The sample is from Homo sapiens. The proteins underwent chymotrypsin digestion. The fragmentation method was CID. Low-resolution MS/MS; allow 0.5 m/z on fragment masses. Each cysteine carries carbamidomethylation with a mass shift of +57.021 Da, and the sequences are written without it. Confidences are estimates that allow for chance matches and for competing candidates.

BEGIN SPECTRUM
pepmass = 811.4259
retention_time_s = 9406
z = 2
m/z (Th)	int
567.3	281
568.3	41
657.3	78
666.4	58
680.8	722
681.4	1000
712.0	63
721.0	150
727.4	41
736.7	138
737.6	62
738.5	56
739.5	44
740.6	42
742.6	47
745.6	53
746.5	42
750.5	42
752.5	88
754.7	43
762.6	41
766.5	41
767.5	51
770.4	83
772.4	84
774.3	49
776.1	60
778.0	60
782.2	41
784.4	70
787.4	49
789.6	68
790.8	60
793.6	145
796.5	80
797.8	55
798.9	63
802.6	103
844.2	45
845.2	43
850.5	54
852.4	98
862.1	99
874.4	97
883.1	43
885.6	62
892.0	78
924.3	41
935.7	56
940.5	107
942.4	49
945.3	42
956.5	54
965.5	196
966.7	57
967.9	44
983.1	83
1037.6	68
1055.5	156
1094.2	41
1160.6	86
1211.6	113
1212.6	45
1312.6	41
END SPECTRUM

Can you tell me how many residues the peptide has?
Number of residues: 14.

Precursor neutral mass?
Computed: 1620.837 Da. Method: (m/z − 1.00728) × 2.

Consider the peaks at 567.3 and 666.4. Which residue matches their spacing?
The residue mass of valine (V) is 99.1, which matches the gap of 99.1.

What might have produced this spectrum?
LDLDSIIDAVRTQY
Conf.: confident, 99%

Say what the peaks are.
mz,ion
567.3,y4
568.3,y4+i
657.3,b6
666.4,y5
721.0,b13^2
752.5,b7-18
770.4,b7
802.6,parent-18^2
852.4,y7
885.6,b8
956.5,b9
965.5,y8
1037.6,b10-18
1055.5,b10
1211.6,b11
1212.6,b11+i
1312.6,b12